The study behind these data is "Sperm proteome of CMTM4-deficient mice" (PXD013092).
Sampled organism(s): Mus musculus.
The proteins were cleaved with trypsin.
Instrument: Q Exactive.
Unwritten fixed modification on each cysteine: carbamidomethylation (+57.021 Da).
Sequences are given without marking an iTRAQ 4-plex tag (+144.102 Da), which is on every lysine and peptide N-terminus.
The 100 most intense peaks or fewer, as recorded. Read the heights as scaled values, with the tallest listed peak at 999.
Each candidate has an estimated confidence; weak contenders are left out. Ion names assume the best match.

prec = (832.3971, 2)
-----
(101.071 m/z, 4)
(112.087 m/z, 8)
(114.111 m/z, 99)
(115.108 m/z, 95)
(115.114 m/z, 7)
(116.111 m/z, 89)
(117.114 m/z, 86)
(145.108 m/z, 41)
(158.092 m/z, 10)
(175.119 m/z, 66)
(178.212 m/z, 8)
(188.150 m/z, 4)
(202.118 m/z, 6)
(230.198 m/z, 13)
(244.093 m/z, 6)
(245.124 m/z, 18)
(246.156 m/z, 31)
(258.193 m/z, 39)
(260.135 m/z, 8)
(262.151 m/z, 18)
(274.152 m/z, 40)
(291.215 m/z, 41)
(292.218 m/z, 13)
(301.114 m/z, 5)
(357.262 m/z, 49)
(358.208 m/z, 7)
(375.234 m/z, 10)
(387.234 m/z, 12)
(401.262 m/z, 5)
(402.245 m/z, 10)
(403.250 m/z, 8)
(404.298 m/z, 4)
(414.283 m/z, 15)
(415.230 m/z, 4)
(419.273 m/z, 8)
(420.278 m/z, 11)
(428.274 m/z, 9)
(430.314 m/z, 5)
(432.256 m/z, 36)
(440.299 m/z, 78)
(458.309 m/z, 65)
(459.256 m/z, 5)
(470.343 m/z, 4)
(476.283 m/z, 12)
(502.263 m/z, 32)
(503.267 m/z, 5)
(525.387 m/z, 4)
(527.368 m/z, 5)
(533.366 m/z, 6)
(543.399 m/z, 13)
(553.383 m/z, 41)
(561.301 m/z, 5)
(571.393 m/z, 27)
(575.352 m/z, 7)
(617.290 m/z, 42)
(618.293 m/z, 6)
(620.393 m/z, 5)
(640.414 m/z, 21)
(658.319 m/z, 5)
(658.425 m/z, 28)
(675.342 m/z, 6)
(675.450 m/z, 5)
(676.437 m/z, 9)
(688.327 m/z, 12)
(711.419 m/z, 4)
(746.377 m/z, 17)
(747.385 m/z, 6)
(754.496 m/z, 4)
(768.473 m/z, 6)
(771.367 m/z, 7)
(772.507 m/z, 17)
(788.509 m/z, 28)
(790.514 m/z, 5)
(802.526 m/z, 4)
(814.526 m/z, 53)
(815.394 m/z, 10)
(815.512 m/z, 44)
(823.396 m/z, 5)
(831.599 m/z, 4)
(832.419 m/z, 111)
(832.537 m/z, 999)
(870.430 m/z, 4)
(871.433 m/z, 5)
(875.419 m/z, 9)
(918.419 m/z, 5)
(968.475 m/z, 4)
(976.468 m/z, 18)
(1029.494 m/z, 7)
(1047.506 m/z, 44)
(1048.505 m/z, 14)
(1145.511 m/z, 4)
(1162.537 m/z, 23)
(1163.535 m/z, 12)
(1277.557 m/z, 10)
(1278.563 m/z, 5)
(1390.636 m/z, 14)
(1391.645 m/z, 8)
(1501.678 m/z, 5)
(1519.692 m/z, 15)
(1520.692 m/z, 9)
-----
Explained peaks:
- 175.119: y1+
- 262.151: y2+
- 375.234: y3+
- 432.256: y4+
- 561.301: y5+
- 675.342: y6+
- 746.377: y7+
- 875.419: y8+
- 976.468: y9+
- 1047.506: y10+
- 1162.537: y11+
- 1277.557: y12+
- 1390.636: y13+
- 274.152: b1+
- 387.234: b2+
- 502.263: b3+
- 617.290: b4+
- 688.327: b5+
- 918.419: b7+
- 158.092: y1-NH3+
- 245.124: y2-NH3+
- 358.208: y3-NH3+
- 415.230: y4-NH3+
- 658.319: y6-NH3+
- 1029.494: y10-H2O+
- 1145.511: y11-NH3+
- 771.367: b6-H2O+
- 246.156: a1+
- 823.396: parent-H2O++
- 301.114: NEG internal
- 112.087: imm(R-NH3)
- 145.108: intact tag
- 114.111: tag reporter
- 115.108: tag reporter
- 115.114: tag reporter
- 116.111: tag reporter
- 117.114: tag reporter
- 503.267: b3+ isotope
- 618.293: b4+ isotope
- 747.385: y7+ isotope
- 1048.505: y10+ isotope
- 1163.535: y11+ isotope
- 1278.563: y12+ isotope
- 1391.645: y13+ isotope
Possible identities: {"ELDDATEANEGLSR": 0.99}
PTMs: only the fixed ones | Calculated monoisotopic mass: 1662.7819 Da | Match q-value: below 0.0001 | From protein: Myosin-10 (Myh10, Q61879) | Position in protein: 1906-1919 | Neutral mass: 1662.780 Da | Order not fixed by the main ion series: none